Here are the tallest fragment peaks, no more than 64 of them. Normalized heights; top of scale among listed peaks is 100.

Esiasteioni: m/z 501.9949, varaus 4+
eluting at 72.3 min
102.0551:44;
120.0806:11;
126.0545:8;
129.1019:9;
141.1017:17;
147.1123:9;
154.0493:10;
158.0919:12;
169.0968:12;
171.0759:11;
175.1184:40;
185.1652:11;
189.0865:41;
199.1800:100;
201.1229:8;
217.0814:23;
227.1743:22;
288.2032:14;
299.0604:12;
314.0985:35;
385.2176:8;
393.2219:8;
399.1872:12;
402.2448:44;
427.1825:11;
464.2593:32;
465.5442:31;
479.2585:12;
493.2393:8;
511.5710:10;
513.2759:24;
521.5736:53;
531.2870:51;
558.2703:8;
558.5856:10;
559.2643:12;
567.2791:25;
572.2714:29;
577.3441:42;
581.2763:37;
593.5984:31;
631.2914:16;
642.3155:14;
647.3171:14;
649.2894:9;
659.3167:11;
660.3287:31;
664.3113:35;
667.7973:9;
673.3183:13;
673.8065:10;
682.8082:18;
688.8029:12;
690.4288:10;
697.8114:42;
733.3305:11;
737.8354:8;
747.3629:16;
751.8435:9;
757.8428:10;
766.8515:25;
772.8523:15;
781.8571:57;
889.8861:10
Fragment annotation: no ion series assigned
Putative peptide: none found
Neutral mass: 2003.950 Da

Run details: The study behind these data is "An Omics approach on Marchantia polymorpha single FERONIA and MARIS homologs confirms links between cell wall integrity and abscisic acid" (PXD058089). Material from Marchantia polymorpha was analysed. Conditions of this sample: run type: fraction series; material: thallus with rhizoids; pooled conditions: Tak-1, Tak-2, Mpfer-1, Mpmri-1; extract: strong cation exchange fractionation; fraction: SCX fraction 5. Enzymatic digestion was performed using trypsin. Run on Q Exactive Plus, fragmented with HCD.